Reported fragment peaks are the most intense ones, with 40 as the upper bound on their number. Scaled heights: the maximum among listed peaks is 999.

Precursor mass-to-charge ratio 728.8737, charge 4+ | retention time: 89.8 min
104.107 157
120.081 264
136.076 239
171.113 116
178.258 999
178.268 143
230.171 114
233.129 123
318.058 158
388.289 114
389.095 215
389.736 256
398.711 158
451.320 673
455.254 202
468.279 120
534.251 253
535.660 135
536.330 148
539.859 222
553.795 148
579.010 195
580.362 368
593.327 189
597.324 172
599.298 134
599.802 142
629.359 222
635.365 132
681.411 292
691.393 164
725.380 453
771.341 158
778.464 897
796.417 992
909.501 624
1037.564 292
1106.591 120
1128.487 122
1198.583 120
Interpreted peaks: 451.320 (y1); 580.362 (y2); 681.411 (y3); 778.464 (y4); 389.736 (y4^2); 468.279 (b1); 597.324 (b2); 725.380 (b3); 796.417 (b4); 909.501 (b5); 1037.564 (b6); 136.076 (imm Y)
Candidates:
1. [+304.2071]-YEQAIQC[+57.0215]YTEAISLC[+57.0215]PTEK[+304.2071] (99%)
Modified residues: a TMTpro tag on the N-terminus, carbamidomethylation on C7, carbamidomethylation on C15 and a TMTpro tag on K19
Molecular formula: C115[13C]14H204N26[15N]4O41S2
Theoretical neutral mass: 2911.4593 Da
Error: +2.2 ppm
Bond coverage: 10 of 18
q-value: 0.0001
Observed mass: 2911.466 Da
Stretches of unproven order: C7-C15

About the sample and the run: Organism: Mus musculus. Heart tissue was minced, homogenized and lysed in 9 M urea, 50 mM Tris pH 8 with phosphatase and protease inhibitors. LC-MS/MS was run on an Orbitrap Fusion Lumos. Experimental condition: material: heart. For digestion, trypsin was used. Peptides were fragmented with HCD and the spectra were recorded on Orbitrap Fusion Lumos.